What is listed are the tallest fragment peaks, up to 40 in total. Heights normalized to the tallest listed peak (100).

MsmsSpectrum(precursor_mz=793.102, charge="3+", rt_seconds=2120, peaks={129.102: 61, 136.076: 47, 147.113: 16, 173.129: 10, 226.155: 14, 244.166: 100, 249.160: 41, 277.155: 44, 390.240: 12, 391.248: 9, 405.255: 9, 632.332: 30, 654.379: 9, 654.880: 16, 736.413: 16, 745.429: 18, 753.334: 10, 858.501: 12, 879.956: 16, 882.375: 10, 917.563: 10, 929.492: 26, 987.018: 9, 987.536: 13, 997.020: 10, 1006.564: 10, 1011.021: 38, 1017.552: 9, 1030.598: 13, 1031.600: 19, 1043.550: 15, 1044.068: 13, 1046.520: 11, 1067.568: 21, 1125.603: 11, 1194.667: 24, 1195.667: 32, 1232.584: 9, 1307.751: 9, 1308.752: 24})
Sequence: KYINELQEQLLRDDVYIPK [very likely, 90%]
Calculated mass: 2376.2689 Da
Intensity explained: 47%
Cleavages seen: 7 of 18
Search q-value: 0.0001
Source protein: Fumarate reductase/succinate dehydrogenase flavoprotein domain protein (Celly_1790, F0RBX9)
Position in protein: 463-481
Ions assigned:
y1-H2O	129.10
immonium Y	136.08
y1	147.11
y2-H2O	226.16
y2	244.17
b3	405.26
b14++	879.96
b15++	929.49
y16++	987.02
y8-H2O	987.54
b16++	1011.02
y17++	1043.55
b17++	1067.57

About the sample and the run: Species in the dataset: Cellulophaga lytica and Pseudosulfitobacter pseudonitzschiae. Recorded for this sample: material: cells from agar colonies; medium: RMAR agar (1.2% agar). Peptides were produced with trypsin as the protease. Mass spectrometer: Orbitrap Exploris 480. Fragmentation method: HCD.